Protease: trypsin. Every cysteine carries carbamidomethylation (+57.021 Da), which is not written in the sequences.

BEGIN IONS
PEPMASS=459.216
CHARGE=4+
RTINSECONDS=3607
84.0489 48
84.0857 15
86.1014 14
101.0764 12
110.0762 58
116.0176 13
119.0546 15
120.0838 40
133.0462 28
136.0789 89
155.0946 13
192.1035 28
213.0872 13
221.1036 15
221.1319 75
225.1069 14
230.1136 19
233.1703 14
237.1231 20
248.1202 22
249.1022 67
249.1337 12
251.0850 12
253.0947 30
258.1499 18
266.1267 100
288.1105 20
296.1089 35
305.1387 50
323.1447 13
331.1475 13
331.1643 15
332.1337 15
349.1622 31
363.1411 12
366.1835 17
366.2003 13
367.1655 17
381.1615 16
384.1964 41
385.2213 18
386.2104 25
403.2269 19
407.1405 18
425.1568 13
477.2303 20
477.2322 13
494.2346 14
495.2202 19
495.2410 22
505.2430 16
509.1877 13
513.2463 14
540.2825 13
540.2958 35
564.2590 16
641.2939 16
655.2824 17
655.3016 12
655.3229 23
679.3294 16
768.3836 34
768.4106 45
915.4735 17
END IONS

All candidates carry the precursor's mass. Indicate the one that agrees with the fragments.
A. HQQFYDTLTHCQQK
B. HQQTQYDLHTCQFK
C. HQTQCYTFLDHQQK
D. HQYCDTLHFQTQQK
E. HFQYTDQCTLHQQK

HQTQCYTFLDHQQK, listed as C. The counts of b and y ions that match are 2 for A, 2 for B, 8 for C, 2 for D and 2 for E.

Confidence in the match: confident, 99%
Ion assignments: {"248.1202": "b4++", "249.1022": "b2-NH3+", "258.1499": "y2-NH3+", "266.1267": "b2+", "349.1622": "b3-H2O+", "367.1655": "b3+", "385.2213": "y3-H2O+", "386.2104": "y3-NH3+", "403.2269": "y3+", "494.2346": "int. LDHQ", "513.2463": "int. FLDH", "540.2825": "y4+", "655.3229": "y5+", "768.4106": "y6+", "915.4735": "y7+"}